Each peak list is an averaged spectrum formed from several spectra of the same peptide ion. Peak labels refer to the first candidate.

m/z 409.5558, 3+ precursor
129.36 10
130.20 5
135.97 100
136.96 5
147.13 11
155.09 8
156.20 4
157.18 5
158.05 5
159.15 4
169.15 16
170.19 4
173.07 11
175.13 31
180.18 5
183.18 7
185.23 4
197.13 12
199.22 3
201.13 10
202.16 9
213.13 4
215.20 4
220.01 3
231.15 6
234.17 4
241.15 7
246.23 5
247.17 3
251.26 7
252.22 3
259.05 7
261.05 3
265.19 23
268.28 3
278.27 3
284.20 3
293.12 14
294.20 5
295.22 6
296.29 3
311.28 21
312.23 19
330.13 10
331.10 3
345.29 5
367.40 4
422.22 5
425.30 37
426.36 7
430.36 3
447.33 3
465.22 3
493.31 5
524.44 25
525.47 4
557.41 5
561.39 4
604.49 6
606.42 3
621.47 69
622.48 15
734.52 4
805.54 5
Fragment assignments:
* 175.13 = y1
* 312.23 = y2
* 425.30 = y3
* 524.44 = y4
* 621.47 = y5
* 311.28 = y5^2+
* 734.52 = y6
* 805.54 = y7
* 293.12 = b2
* 147.13 = b2^2+
* 422.22 = b3
* 493.31 = b4
* 606.42 = b5
* 265.19 = a2
* 135.97 = imm Y
* 426.36 = y3 iso1
* 525.47 = y4 iso1
* 622.48 = y5 iso1
Candidates:
  YEEALPVLHR - 99%
Mods: none
Formula: C56H87N15O16
Monoisotopic mass: 1225.6455 Da
Matched intensity: 61%

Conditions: Source organism: Zea mays. Frag. method: HCD. Fragment tolerance: 0.5 m/z.